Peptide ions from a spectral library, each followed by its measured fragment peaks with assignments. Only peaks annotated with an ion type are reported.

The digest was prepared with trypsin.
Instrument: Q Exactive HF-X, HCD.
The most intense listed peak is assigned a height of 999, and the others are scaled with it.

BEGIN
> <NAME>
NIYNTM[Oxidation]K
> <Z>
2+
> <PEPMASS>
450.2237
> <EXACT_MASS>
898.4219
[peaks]
1. 104.054 170 <imm(M)>
2. 129.104 379 <y1-H2O>
3. 130.088 62 <y1-NH3>
4. 136.077 127 <imm(Y)>
5. 147.114 113 <y1>
6. 200.142 999 <a2>
7. 228.137 139 <b2>
8. 294.151 84 <y2>
9. 395.201 93 <y3>
10. 509.245 120 <y4>
11. 608.310 418 <y5-CH4SO>
12. 672.311 393 <y5>
END
P(correct): 0.99

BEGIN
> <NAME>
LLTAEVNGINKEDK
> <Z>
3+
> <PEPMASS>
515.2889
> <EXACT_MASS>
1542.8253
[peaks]
1. 102.057 52 <imm(E)>
2. 129.104 121 <y1-H2O>
3. 130.088 84 <y1-NH3>
4. 143.120 78 <int(GI-CO)>
5. 145.099 231 <int(TA-CO)>
6. 147.115 160 <y1>
7. 171.116 49 <int(GI)>
8. 173.094 370 <int(TA)>
9. 187.147 49 <int(LT-CO)>
10. 199.183 999 <a2>
11. 201.090 87 <int(AE)>
12. 215.142 70 <int(LT)>
13. 227.178 337 <b2>
14. 262.143 191 <y2>
15. 302.138 305 <int(TAE)>
16. 391.186 45 <y3>
17. 401.210 54 <int(TAEV)>
18. 459.244 70 <y8²⁺>
19. 508.778 104 <y9²⁺>
20. 509.283 109 <precursor-H2O³⁺>
21. 519.284 46 <y4>
22. 564.295 79 <y10-H2O²⁺>
23. 573.300 163 <y10²⁺>
24. 608.820 175 <y11²⁺>
25. 633.327 160 <y5>
26. 650.338 45 <y12-H2O²⁺>
27. 650.833 55 <y12-NH3²⁺>
28. 659.344 501 <y12²⁺>
29. 706.883 66 <y13-H2O²⁺>
30. 715.886 68 <y13²⁺>
31. 803.435 160 <y7>
32. 900.452 66 <y8-NH3>
33. 917.480 320 <y8>
34. 1016.549 145 <y9>
35. 1145.594 90 <y10>
END
P(correct): 0.99

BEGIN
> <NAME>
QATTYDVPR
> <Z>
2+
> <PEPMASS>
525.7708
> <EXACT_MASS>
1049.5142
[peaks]
1. 101.073 245 <a1>
2. 136.078 277 <imm(Y)>
3. 172.110 354 <a2>
4. 175.122 252 <y1>
5. 182.098 340 <b2-H2O>
6. 200.106 188 <b2>
7. 255.149 164 <y2-NH3>
8. 272.175 582 <y2>
9. 284.127 190 <b3-NH3>
10. 371.245 832 <y3>
11. 486.275 775 <y4>
12. 516.765 759 <precursor-H2O²⁺>
13. 649.340 745 <y5>
14. 662.287 172 <b6-H2O>
15. 750.389 488 <y6>
16. 834.403 362 <y7-NH3>
17. 851.436 999 <y7>
END
P(correct): 0.99

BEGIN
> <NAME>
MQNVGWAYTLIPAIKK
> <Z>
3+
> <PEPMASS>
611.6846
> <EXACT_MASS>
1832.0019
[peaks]
1. 104.055 375 <imm(M)>
2. 129.104 248 <y1-H2O>
3. 136.078 932 <imm(Y)>
4. 147.115 122 <y1>
5. 159.094 138 <imm(W)>
6. 243.083 92 <b2-NH3>
7. 260.110 247 <b2>
8. 275.211 150 <y2>
9. 278.698 85 <y5²⁺>
10. 282.185 150 <int(IPA)>
11. 374.154 124 <b3>
12. 410.281 118 <int(PAIK)>
13. 556.389 999 <y5>
14. 669.475 259 <y6>
15. 782.559 197 <y7>
16. 883.608 292 <y8>
17. 1046.672 142 <y9>
18. 1117.715 120 <y10>
END
P(correct): 0.99